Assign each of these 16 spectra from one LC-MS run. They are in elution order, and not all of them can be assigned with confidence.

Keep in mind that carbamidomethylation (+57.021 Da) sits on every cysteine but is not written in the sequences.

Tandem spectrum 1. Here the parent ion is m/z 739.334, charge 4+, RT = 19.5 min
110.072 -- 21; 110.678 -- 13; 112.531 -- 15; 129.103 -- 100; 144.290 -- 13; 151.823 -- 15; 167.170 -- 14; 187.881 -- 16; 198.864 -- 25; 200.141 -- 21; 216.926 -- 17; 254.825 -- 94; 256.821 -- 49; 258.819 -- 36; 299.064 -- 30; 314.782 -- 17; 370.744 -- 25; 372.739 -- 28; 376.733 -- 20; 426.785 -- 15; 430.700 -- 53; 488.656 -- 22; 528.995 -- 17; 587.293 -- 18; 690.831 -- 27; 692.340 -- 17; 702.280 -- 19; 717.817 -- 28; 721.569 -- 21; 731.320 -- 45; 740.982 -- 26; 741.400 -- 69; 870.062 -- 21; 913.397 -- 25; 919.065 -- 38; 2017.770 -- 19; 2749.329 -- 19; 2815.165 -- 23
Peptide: none found

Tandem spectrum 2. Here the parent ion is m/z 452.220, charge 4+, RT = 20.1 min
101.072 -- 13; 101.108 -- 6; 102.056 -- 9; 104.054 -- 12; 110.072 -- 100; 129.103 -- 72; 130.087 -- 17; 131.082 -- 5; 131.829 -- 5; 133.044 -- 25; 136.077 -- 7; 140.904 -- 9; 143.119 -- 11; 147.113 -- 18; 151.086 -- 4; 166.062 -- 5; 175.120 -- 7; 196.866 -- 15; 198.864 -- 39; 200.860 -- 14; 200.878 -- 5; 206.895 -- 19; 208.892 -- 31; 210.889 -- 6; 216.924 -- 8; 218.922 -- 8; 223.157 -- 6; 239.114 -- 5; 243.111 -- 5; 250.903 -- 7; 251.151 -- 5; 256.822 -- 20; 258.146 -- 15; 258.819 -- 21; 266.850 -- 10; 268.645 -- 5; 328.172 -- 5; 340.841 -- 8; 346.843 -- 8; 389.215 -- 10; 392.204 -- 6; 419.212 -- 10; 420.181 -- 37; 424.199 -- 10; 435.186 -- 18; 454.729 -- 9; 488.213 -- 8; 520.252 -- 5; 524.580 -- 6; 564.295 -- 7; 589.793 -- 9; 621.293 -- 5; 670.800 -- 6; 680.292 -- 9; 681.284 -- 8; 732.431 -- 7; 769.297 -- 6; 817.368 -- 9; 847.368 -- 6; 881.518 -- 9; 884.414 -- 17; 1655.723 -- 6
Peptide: KVDTHIHHSACMNQK
Certainty: probable, 90%
Fragment matches:
mz,ion
147.113,y1 +K
389.215,y3 +NQ
520.252,y4 +M
680.292,y5 +C
488.213,y8(2+) +HSA
129.103,y1-18
130.087,y1-17
258.146,y2-17
101.108,a1
101.072,immonium Q
104.054,immonium M
110.072,immonium H
133.044,immonium C(cam)

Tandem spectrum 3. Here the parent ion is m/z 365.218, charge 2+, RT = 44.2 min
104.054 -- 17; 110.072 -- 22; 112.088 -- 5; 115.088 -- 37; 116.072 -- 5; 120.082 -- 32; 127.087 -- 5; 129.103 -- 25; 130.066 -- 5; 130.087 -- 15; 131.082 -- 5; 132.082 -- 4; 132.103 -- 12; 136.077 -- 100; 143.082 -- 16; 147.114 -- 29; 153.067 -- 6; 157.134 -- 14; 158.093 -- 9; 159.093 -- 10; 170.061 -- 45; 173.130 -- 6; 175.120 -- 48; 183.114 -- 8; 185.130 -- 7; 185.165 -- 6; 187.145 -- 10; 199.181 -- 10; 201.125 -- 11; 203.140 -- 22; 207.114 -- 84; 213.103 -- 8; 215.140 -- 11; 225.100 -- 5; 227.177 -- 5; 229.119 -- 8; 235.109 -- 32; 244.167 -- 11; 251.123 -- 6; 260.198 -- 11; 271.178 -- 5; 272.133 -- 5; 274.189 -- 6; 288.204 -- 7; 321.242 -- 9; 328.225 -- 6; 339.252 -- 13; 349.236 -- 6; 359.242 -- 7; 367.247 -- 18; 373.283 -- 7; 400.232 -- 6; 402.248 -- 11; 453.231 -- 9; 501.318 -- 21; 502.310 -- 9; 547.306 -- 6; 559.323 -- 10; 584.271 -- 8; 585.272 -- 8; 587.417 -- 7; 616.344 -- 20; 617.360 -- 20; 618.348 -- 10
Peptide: no peptide assigned

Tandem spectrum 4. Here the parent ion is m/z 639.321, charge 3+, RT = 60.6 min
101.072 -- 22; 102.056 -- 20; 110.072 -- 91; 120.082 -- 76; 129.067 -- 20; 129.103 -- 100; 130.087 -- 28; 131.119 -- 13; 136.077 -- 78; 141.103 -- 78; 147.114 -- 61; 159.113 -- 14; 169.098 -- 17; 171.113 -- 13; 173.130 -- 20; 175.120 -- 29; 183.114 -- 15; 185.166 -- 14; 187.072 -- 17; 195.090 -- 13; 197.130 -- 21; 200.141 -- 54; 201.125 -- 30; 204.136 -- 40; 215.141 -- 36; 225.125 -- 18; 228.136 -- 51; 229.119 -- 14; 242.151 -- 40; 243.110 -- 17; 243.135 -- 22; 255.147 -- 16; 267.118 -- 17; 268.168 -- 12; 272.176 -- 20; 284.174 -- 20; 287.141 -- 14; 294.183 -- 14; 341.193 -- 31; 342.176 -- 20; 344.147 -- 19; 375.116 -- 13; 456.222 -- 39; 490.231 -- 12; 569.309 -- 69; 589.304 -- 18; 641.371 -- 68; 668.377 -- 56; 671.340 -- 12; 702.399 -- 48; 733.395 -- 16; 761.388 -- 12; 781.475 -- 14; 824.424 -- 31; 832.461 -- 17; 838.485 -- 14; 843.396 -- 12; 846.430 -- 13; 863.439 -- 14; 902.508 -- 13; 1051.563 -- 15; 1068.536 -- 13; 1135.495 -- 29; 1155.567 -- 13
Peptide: not identified

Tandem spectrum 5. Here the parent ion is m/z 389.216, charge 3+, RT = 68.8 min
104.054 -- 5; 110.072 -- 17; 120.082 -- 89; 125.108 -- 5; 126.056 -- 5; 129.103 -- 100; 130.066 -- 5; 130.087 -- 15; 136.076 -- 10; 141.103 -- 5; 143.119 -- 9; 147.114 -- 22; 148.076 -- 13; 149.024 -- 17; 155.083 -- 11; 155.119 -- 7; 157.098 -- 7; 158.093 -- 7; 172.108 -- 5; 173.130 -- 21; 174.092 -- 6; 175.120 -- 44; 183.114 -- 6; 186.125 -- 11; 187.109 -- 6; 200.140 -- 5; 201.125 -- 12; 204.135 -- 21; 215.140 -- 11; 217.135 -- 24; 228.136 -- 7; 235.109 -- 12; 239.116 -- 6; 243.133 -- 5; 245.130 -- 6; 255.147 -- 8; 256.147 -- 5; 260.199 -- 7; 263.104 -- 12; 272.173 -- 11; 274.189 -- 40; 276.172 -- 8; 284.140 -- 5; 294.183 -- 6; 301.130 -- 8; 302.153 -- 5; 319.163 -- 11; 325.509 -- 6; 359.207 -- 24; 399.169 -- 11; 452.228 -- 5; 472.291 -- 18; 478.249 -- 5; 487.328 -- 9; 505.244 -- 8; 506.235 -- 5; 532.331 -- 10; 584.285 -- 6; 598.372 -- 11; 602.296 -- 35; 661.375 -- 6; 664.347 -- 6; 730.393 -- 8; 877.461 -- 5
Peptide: unknown

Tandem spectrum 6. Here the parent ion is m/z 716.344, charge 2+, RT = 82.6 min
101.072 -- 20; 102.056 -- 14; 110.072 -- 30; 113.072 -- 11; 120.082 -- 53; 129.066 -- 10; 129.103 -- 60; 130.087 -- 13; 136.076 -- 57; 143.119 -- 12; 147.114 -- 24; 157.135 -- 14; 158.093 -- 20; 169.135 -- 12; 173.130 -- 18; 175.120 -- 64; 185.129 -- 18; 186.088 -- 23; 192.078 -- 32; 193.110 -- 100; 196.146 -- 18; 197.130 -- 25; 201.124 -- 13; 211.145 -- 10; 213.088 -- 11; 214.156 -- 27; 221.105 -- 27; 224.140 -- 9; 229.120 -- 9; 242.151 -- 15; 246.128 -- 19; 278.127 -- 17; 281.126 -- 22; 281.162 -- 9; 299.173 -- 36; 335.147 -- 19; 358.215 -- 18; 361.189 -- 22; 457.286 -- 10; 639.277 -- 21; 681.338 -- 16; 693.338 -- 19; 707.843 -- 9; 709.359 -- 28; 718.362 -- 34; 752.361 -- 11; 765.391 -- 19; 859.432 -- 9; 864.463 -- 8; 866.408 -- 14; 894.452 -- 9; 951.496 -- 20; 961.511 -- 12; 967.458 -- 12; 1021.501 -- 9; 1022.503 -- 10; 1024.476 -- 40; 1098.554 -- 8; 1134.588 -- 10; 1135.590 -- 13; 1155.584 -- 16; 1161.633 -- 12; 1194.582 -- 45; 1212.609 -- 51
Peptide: no reliable match

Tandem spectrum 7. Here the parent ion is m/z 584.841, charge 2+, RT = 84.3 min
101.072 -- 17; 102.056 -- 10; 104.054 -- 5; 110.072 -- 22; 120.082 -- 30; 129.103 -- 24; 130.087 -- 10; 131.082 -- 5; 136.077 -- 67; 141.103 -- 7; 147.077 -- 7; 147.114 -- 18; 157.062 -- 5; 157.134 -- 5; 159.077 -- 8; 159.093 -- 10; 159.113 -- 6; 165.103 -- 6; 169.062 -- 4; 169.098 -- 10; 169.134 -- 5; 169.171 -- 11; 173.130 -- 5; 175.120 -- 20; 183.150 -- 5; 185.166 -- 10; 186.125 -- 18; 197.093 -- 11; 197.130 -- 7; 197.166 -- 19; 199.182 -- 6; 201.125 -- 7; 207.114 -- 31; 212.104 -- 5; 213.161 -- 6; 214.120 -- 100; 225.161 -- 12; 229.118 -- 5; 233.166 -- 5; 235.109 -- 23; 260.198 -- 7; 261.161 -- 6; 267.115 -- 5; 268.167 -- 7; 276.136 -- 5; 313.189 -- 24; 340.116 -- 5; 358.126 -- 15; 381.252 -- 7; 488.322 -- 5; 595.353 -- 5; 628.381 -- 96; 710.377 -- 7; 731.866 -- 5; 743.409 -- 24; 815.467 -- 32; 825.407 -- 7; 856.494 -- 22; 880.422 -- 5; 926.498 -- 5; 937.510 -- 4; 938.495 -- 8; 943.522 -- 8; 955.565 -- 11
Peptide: VNVIDPSGLVR
Certainty: probable, 90%
Fragment matches:
mz,ion
175.120,y1 +R
628.381,y6
743.409,y7 +D
856.494,y8 +I
955.565,y9 +V
214.120,b2 +VN
313.189,b3 +V
197.093,b2-17
186.125,a2

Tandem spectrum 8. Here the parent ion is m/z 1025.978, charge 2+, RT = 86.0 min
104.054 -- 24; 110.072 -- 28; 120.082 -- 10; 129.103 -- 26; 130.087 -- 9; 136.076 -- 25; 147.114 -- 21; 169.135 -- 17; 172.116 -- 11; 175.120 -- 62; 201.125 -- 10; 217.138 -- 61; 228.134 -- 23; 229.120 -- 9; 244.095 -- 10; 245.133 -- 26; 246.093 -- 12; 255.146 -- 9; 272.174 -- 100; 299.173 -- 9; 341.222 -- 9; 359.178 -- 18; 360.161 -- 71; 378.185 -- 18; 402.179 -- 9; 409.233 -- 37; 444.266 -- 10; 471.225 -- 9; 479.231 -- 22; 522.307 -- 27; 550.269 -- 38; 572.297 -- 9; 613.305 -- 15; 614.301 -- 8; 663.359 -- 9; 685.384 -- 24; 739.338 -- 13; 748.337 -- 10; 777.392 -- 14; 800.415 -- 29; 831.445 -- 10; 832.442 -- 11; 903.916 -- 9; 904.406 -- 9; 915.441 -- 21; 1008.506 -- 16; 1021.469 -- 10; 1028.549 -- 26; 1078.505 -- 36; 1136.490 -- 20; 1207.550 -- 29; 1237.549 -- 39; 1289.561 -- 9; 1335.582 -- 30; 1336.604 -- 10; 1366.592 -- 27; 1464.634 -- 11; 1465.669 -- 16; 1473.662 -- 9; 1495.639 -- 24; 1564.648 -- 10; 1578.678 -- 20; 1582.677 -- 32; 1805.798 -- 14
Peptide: no reliable match

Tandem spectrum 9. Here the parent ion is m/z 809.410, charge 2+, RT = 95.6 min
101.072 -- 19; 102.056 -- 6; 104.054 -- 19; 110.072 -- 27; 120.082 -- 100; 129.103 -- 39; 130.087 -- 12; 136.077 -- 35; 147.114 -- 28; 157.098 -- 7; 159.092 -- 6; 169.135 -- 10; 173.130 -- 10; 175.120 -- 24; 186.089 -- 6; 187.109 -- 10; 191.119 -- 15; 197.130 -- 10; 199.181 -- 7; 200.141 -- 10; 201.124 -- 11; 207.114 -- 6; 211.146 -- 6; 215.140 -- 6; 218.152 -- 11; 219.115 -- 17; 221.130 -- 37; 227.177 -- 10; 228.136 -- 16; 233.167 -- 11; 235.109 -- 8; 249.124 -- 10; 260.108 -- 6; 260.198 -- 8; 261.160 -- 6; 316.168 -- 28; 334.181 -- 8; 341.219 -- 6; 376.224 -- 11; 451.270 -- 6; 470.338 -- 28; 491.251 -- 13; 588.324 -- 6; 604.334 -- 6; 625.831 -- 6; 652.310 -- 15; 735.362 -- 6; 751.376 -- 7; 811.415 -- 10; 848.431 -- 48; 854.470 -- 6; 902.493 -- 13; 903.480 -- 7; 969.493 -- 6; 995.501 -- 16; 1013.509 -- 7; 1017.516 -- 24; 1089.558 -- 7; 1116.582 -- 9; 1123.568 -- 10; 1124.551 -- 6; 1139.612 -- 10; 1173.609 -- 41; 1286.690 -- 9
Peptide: none found

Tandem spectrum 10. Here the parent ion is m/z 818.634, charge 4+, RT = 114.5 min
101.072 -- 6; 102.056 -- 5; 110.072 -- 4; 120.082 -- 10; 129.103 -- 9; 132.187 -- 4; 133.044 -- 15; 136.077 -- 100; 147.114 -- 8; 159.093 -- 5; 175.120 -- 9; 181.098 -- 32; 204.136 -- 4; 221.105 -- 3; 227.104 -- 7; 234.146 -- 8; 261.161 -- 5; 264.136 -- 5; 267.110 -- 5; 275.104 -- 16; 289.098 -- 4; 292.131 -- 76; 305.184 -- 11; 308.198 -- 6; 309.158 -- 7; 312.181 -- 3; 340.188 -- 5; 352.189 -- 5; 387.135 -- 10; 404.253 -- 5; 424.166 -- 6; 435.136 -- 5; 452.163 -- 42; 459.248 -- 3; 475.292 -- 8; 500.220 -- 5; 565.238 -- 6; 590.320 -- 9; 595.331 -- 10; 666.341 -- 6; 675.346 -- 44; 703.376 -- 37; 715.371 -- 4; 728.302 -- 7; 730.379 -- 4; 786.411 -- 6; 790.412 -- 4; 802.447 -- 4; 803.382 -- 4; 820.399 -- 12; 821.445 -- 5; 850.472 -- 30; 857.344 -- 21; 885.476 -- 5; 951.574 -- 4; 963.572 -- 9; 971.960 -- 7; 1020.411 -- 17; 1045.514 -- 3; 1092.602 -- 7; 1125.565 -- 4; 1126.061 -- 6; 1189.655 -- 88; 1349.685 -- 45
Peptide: no confident match

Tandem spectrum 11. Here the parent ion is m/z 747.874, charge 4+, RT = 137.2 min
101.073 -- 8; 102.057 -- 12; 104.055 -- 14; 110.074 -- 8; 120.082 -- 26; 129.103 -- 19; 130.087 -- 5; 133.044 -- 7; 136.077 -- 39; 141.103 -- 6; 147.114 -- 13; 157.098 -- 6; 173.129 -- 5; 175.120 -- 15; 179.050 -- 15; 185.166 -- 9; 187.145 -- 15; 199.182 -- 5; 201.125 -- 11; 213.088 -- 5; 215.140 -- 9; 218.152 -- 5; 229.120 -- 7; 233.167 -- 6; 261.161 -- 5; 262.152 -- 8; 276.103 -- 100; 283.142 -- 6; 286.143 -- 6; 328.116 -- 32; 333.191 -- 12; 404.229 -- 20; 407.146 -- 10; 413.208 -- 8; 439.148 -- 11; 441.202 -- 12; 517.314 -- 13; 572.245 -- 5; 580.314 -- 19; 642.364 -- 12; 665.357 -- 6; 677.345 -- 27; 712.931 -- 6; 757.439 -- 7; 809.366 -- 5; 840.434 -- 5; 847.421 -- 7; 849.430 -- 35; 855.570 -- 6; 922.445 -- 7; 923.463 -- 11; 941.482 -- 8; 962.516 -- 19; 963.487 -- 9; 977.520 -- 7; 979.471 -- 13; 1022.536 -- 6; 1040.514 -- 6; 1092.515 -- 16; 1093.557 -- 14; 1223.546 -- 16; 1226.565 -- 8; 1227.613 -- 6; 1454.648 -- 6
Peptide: unidentified

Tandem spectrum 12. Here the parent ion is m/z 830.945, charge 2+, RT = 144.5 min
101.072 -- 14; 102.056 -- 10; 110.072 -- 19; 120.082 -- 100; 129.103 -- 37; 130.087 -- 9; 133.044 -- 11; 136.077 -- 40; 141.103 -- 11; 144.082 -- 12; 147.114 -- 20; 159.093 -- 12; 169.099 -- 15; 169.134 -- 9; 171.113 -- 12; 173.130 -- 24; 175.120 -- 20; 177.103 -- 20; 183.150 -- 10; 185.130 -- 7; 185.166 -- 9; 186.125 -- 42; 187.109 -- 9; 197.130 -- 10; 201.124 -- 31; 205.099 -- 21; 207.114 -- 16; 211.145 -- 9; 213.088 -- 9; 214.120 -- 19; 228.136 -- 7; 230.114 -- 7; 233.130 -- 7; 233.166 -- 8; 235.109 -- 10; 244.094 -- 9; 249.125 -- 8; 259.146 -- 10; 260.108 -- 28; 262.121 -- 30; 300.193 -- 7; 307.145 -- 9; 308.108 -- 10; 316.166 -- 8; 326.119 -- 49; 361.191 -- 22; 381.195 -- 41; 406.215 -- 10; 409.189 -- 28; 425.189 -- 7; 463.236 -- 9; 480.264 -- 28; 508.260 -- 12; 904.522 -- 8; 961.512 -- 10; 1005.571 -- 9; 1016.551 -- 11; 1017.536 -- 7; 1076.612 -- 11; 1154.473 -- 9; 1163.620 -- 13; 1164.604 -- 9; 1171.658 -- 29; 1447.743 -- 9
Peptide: NVFEPLFEVSLNPR
Certainty: possible, 45%
Fragment matches:
mz,ion
175.120,y1 +R
961.512,y8
1171.658,y10 +PL
214.120,b2 +NV
361.191,b3 +F
186.125,a2
300.193,internal VSL
102.056,immonium E
120.082,immonium F

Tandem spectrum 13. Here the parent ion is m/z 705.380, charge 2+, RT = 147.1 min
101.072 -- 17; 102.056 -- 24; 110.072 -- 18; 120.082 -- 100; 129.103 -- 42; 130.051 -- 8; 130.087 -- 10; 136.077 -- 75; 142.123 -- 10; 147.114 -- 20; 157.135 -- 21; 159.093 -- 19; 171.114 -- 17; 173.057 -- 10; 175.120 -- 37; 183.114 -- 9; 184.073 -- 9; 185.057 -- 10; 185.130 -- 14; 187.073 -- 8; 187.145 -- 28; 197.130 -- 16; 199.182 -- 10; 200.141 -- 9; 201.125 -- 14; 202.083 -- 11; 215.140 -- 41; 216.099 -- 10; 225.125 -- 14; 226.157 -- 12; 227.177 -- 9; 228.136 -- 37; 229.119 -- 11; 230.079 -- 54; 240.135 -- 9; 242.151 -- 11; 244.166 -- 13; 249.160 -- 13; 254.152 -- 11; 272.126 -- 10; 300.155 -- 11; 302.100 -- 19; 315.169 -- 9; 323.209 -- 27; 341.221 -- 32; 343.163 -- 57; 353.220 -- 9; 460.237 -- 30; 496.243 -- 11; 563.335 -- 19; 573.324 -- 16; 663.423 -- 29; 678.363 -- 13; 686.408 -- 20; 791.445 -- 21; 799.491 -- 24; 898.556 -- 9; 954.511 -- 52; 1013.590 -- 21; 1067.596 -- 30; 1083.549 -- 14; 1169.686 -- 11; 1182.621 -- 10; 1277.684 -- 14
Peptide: NDLLYLDQFLR
Certainty: confident, 98%
Fragment matches:
mz,ion
175.120,y1 +R
563.335,y4 +QFL
678.363,y5 +D
791.445,y6 +L
954.511,y7 +Y
1067.596,y8 +L
230.079,b2 +ND
343.163,b3 +L
202.083,a2
315.169,a3
101.072,immonium Q
120.082,immonium F
136.077,immonium Y

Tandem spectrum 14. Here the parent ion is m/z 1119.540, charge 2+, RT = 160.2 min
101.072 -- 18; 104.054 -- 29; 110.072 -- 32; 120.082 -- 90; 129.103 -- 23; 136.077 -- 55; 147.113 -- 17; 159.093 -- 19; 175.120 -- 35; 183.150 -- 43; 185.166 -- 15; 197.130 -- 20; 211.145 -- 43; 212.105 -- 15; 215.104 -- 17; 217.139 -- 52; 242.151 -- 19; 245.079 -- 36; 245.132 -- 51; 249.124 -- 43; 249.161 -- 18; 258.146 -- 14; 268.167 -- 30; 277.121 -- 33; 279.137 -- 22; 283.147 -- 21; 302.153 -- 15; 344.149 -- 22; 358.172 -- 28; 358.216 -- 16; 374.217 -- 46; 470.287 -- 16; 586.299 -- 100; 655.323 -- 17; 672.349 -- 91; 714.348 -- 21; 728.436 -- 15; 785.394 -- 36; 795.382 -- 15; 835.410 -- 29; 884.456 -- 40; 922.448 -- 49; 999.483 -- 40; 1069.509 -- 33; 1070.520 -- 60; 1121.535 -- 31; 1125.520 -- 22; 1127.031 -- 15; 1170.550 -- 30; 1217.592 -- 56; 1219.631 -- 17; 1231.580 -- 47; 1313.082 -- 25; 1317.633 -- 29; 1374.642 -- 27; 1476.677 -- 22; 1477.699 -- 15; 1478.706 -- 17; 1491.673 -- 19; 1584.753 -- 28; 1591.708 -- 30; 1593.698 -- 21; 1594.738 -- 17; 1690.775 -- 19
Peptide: not identified

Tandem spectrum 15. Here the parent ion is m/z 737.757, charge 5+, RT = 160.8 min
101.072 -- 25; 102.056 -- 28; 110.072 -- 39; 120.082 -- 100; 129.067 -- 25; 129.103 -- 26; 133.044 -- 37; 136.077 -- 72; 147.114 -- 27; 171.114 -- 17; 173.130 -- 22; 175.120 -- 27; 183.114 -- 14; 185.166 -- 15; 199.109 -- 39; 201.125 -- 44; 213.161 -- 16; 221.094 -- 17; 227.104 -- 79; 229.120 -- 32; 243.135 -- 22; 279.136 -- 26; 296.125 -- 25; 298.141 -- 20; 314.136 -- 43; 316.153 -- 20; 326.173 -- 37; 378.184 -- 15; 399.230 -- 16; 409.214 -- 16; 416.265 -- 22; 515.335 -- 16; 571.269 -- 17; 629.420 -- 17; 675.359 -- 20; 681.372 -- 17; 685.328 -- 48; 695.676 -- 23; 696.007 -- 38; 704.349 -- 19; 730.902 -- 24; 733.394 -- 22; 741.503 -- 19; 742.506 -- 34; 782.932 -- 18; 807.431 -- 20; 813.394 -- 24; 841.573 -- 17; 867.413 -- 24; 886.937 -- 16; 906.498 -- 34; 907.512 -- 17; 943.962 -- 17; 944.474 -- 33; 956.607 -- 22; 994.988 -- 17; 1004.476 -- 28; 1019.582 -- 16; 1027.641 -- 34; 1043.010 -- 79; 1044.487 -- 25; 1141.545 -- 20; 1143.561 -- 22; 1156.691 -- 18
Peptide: no confident match

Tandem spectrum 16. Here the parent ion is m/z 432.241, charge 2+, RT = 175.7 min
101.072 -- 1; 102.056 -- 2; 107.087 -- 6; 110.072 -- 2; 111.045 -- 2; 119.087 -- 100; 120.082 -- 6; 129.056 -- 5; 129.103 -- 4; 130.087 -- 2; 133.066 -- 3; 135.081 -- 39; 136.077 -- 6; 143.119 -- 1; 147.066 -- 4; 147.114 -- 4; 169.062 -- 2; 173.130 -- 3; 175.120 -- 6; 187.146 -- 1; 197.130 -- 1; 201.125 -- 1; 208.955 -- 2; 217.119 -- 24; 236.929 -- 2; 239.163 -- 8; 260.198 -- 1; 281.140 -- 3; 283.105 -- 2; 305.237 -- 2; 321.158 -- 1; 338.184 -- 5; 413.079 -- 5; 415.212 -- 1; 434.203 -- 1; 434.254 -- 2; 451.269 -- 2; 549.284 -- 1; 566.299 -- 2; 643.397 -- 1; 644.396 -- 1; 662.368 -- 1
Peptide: no peptide assigned

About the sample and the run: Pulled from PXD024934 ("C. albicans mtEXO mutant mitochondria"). Taxon: Candida albicans. Sample conditions: material: isolated mitochondria; extract: FASP trypsin digest. Proteins were subjected to digestion with trypsin. Instrument: LTQ Orbitrap Elite; fragmentation: HCD.